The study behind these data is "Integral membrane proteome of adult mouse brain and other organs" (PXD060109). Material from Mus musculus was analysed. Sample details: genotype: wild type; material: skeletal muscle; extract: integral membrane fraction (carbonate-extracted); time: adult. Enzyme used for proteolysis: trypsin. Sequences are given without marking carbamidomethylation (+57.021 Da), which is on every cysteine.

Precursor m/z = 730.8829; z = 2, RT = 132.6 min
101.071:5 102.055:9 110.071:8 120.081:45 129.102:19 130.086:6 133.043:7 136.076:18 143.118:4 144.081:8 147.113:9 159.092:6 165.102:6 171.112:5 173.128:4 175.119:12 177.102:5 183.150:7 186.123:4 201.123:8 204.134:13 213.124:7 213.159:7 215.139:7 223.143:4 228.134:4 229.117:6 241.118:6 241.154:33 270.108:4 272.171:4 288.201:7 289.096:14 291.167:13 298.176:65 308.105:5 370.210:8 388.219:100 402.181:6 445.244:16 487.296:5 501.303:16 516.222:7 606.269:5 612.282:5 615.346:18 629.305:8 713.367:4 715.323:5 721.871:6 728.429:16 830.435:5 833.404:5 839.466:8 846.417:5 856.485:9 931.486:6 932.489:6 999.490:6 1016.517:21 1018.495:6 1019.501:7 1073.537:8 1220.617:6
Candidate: (fo)-VLGFCQLNLPSGK, very likely, 90%
Molecular formula: C65H105N17O19S | Calculated mass: 1459.7493 Da | Mass error: +1.3 ppm | Intensity explained: 73% | Backbone bonds with an ion: 11 of 12 | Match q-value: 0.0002 | Neutral mass: 1459.751 Da | Order taken from the database: V1-L2
Peak identities:
y1: 147.113
y2: 204.134
y3: 291.167
y4: 388.219
y5: 501.303
y6: 615.346
y7: 728.429
y8: 856.485
y9: 1016.517
y11: 1220.617
b2: 241.154
b3: 298.176
b4: 445.244
b7: 846.417
b9: 1073.537
y1-H2O: 129.102
y1-NH3: 130.086
y2-H2O: 186.123
y4-H2O: 370.210
y8-NH3: 839.466
y9-NH3: 999.490
b2-H2O: 223.143
b6-H2O: 715.323
a2: 213.159
prec-H2O^2+: 721.871
LG-CO internal: 143.118
LG internal: 171.112
LN internal: 228.134
CQ internal: 289.096
FC internal: 308.105
CQL internal: 402.181
CQLN internal: 516.222
immonium Q: 101.071
immonium F: 120.081
immonium C(cam): 133.043